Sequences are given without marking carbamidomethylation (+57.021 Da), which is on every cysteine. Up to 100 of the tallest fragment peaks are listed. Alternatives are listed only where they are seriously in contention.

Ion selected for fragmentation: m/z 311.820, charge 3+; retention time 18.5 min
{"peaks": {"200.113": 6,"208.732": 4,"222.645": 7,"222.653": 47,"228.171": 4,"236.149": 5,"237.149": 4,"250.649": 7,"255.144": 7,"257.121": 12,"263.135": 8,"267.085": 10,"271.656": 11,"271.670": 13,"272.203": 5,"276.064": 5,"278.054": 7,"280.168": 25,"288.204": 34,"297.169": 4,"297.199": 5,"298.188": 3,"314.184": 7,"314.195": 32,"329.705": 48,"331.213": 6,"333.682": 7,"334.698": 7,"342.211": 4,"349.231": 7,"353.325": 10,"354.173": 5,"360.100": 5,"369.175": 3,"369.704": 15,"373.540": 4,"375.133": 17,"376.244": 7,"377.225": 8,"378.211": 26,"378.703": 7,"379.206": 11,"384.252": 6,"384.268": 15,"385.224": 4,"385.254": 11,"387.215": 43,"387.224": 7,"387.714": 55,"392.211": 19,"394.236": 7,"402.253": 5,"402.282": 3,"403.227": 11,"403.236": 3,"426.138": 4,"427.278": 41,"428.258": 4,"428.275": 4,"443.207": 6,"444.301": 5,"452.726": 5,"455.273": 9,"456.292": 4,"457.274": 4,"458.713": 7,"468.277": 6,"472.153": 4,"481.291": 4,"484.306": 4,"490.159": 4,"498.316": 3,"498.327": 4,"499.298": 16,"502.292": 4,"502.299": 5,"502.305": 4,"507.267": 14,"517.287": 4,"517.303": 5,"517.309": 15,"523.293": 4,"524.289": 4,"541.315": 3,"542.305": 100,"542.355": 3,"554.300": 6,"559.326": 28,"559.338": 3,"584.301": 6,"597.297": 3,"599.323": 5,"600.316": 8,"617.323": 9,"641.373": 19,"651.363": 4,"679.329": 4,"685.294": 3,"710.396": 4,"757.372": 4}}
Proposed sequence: CDVDLRR (80%)
Peaks accounted for: 222.653 is y3 2+ | 271.656 is y4-NH3 2+ | 276.064 is b2 | 280.168 is y4 2+ | 314.195 is y2-NH3 | 329.705 is y5 2+ | 375.133 is b3 | 378.211 is y6-H2O 2+ | 378.703 is y6-NH3 2+ | 387.215 is y6 2+ | 427.278 is y3-NH3 | 444.301 is y3 | 472.153 is b4-H2O | 490.159 is b4 | 541.315 is y4-H2O | 542.305 is y4-NH3 | 559.326 is y4 | 641.373 is y5-NH3

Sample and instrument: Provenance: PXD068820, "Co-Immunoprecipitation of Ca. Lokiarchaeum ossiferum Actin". Organism(s): Candidatus Lokiarchaeum ossiferum. Sample details: material: formaldehyde-crosslinked cell lysate; treatment: anti-Lokiactin antibody pull-down; extract: immunoprecipitation, on-bead digest. The protease here was trypsin. Instrument for these spectra: timsTOF HT.